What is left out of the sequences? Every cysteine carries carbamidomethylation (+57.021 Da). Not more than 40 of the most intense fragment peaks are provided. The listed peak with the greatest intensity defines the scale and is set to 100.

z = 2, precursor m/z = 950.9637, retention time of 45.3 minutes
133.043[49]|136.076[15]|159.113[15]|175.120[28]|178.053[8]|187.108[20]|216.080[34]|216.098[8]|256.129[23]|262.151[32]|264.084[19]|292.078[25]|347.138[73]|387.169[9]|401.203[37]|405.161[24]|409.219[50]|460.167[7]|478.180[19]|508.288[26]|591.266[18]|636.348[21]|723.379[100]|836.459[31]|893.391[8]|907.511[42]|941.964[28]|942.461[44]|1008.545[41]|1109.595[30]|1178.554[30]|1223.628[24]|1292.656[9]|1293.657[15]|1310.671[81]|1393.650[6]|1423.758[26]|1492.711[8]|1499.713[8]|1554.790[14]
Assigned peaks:
175.120	y1 +R
262.151	y2 +S
409.219	y3 +F
508.288	y4 +V
636.348	y5 +Q
723.379	y6 +S
836.459	y7 +I
907.511	y8 +A
1008.545	y9 +T
1109.595	y10 +T
1223.628	y11 +N
1310.671	y12 +S
1423.758	y13 +L
1554.790	y14 +M
187.108	b2 +SV
347.138	b3 +C
478.180	b4 +M
591.266	b5 +L
893.391	b8 +SNT
1178.554	b11 +TAI
1393.650	b13 +SQ
1492.711	b14 +V
1292.656	y12-H2O
1293.657	y12-NH3
460.167	b4-H2O
159.113	a2
941.964	precursor-H2O++
942.461	precursor-NH3++
216.098	int. NT
264.084	int. CM-CO
292.078	int. CM
405.161	int. CML
133.043	imm. C(cam)
Candidate sequences:
  SVCMLSNTTAISQVFSR (near certain)
PTMs: only the fixed ones | Formula: C79H133N23O27S2 | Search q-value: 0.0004 | Protein: Tubulin alpha chain (tubA, P32255) | Species: Dictyostelium discoideum | Residues whose order the peaks leave open: S1-V2

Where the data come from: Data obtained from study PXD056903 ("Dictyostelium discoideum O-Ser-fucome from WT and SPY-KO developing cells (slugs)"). The sample is from Dictyostelium discoideum. Recorded for this sample: strain: AX3; genotype: wild type; treatment: immunoprecipitation with anti-O-Ser-fucose antibody; extract: anti-FOS immunoprecipitate. The digest was prepared with trypsin. Fragmentation by HCD; spectra measured on Q Exactive Plus.